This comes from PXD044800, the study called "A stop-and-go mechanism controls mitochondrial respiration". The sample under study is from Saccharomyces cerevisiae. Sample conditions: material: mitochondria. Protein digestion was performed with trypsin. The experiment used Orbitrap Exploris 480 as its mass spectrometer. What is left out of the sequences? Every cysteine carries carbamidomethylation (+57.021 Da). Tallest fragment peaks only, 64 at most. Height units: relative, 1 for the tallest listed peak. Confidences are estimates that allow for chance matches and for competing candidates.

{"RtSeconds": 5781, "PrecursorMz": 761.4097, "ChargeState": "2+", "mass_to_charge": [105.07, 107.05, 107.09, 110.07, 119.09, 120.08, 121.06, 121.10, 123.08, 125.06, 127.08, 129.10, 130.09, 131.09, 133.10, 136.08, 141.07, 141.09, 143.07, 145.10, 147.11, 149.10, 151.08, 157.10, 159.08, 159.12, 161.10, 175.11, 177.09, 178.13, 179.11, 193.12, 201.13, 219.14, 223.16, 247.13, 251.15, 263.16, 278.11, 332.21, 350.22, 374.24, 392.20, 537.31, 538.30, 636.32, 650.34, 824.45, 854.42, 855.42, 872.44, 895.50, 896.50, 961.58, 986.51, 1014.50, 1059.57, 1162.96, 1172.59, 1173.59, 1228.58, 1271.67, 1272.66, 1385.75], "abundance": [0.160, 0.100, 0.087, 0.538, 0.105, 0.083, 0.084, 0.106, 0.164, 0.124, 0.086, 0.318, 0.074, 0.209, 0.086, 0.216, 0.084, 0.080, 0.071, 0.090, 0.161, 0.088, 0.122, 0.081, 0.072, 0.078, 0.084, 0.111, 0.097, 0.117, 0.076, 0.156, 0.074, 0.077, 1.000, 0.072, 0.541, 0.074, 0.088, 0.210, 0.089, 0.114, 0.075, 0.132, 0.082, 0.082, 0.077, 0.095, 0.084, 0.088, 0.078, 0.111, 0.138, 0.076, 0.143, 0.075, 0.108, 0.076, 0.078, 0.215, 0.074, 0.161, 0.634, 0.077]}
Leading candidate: HIVNYASSLYNLK (prob. 99%)
Calculated mass: 1520.7987 Da
Precursor mass error: +4.0 ppm
Explained intensity: 45%
Bond coverage: 8 of 12
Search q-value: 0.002
Neutral mass: 1520.805 Da
Order not shown by the fragments: H1-I2, N4-Y5, N11-L12
Matched peaks: H immonium at 110.07, y1-H2O+ at 129.10, y1-NH3+ at 130.09, Y immonium at 136.08, y1+ at 147.11, a2+ at 223.16, b2+ at 251.15, internal NY at 278.11, b3-H2O+ at 332.21, b3+ at 350.22, y3+ at 374.24, y4+ at 537.31, y7+ at 824.45, b8-H2O+ at 854.42, b8-H2O+ isotope at 855.42, b8+ at 872.44, y8+ at 895.50, y10+ at 1172.59, y11+ at 1271.67